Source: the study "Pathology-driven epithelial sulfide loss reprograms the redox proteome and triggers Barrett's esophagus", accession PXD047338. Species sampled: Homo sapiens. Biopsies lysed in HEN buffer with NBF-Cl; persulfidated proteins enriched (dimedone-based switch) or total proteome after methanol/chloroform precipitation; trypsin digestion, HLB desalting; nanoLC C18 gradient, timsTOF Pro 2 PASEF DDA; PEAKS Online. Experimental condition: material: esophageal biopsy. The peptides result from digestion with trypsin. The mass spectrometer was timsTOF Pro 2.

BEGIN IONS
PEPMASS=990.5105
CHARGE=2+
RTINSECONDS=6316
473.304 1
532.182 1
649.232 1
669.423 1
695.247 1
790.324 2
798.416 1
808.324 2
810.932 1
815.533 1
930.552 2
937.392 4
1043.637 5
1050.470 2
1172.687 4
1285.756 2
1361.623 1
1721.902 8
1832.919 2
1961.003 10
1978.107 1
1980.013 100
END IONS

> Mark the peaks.
y4 = 473.304 | y7 +TIK = 815.533 | y8 +D = 930.552 | y9 +L = 1043.637 | y10 +E = 1172.687 | y11 +L = 1285.756 | y15 = 1721.902 | b5 = 532.182 | b6 +Y = 695.247 | b7 +L = 808.324 | b8 +E = 937.392 | b9 +L = 1050.470 | y16-H2O = 1832.919 | b7-H2O = 790.324 | b12-H2O = 1361.623

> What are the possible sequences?
EEASDYLELDTIKNLVK 99%

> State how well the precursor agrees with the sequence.
The calculated m/z is 990.5122, so the error is -1.7 ppm.

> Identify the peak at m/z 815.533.
mz=815.533; ion=y7; description=the last 7 residues (TIKNLVK), charge 1+

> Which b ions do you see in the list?
b5, b6, b7, b8 and b9.